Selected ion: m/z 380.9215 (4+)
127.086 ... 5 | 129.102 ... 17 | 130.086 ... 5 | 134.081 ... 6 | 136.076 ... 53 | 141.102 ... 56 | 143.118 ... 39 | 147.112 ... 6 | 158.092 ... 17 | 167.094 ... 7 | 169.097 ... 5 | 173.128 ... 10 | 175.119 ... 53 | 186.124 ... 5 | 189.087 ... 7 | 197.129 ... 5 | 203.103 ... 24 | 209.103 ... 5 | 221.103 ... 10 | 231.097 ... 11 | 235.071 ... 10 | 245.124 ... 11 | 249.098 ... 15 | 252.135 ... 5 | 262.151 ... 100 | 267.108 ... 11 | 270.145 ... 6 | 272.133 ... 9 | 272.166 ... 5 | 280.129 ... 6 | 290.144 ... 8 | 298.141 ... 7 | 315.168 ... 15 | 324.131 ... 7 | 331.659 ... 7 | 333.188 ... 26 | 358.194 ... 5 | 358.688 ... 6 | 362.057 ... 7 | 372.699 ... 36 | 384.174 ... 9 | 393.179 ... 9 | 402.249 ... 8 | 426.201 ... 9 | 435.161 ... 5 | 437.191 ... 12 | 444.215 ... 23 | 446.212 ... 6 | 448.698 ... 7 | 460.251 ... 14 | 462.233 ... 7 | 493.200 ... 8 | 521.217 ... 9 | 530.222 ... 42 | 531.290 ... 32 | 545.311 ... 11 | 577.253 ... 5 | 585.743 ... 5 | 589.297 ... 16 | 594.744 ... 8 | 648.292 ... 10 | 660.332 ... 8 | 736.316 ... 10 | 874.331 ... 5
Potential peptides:
- K[+58.0055]EQYEHADEASR [55%]
Annotated peaks:
| m/z | ion |
|---|---|
| 136.076 | immonium Y |
| 158.092 | y1-NH3 |
| 175.119 | y1 |
| 209.103 | internal HA |
| 245.124 | y2-NH3 |
| 249.098 | internal EH-H2O |
| 262.151 | y2 |
| 267.108 | internal EH |
| 280.129 | y5-H2O^2+ |
| 298.141 | b2-H2O |
| 324.131 | internal HAD |
| 333.188 | y3 |
| 384.174 | y7-H2O^2+ |
| 393.179 | y7^2+ |
| 426.201 | b3-H2O |
| 437.191 | b6^2+ |
| 444.215 | b3 |
| 448.698 | y8-H2O^2+ |
| 462.233 | y4 |
| 521.217 | b8-H2O^2+ |
| 530.222 | b8^2+ |
| 577.253 | y5 |
| 585.743 | b9-H2O^2+ |
| 594.744 | b9^2+ |
| 648.292 | y6 |
| 736.316 | b5 |

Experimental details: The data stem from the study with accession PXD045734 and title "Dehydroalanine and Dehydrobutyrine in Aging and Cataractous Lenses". This one is from Homo sapiens. The sample: material: lens fiber cells; extract: urea-insoluble fraction; lens region: outer nucleus. Protein digestion was performed with trypsin. Acquisition details: instrument Q Exactive, fragmentation HCD.